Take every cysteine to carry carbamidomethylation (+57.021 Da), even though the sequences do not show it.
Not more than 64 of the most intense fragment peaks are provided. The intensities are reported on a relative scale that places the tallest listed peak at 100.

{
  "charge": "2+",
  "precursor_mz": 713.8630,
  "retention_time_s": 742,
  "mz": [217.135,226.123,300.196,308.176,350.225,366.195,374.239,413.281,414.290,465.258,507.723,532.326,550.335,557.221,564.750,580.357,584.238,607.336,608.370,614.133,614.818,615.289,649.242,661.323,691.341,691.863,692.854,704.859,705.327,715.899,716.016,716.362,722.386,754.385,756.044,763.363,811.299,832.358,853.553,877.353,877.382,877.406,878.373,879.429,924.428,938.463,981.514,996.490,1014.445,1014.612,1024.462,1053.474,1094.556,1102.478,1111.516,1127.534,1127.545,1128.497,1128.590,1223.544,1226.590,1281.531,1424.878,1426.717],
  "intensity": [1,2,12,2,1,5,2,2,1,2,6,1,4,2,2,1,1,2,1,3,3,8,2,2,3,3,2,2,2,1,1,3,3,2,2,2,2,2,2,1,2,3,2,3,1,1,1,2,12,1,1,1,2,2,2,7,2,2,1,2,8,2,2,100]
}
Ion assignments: none made
Matches: unknown
Neutral mass: 1425.711 Da

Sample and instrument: The digesting enzyme was trypsin. The instrument was autoflex, and the fragmentation method was CID.